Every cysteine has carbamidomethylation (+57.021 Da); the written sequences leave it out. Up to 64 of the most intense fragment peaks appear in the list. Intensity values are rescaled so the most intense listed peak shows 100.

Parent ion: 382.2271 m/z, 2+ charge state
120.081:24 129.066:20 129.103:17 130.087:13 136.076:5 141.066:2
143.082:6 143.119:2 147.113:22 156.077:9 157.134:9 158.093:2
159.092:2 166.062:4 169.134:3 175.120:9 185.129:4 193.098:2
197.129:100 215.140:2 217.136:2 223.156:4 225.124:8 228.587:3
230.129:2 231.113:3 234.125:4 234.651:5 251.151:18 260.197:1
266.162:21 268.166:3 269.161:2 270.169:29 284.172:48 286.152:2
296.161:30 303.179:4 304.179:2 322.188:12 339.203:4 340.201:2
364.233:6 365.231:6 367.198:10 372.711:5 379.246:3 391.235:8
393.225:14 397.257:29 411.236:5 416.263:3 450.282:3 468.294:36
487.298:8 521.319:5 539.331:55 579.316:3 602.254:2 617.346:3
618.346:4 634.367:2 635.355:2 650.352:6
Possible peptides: {"[Gln->pyro-Glu]-QIAAIHK": "very high"}
Mods: cyclisation to pyroglutamate on the N-terminus
Mass error: +1.1 ppm
Backbone bonds with an ion: 5 of 6
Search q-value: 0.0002
Protein match: Structural maintenance of chromosomes protein 3 (SMC3, Q9UQE7)
Residues: 412-418
Order not fixed by the main ion series: Q1-I2
Peaks accounted for: y_1 (147.113), y_2 (284.172), y_3 (397.257), y_4 (468.294), y_4^2 (234.651), y_5 (539.331), y_5^2 (270.169), b_2 (225.124), b_3 (296.161), b_4 (367.198), b_6 (617.346), y_1-H2O (129.103), y_1-NH3 (130.087), y_2-H2O (266.162), y_3-H2O (379.246), y_4-H2O (450.282), a_2 (197.129), a_3 (268.166), a_4 (339.203), internal-AA (143.082), internal-IA-CO (157.134), internal-IA (185.129), internal-IH-CO (223.156), internal-IH (251.151), internal-AIH (322.188), internal-AAIH (393.225)

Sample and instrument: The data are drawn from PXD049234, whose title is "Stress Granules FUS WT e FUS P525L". Sampled organism(s): Homo sapiens. Sample conditions: material: stress granule immunoprecipitate; genotype: FUS wild type; treatment: anti-GFP pull-down (GFP-G3BP1); stress: sodium arsenite 0.5 mM. For digestion, trypsin was used. Instrument: Orbitrap Exploris 480 (fragmentation by HCD).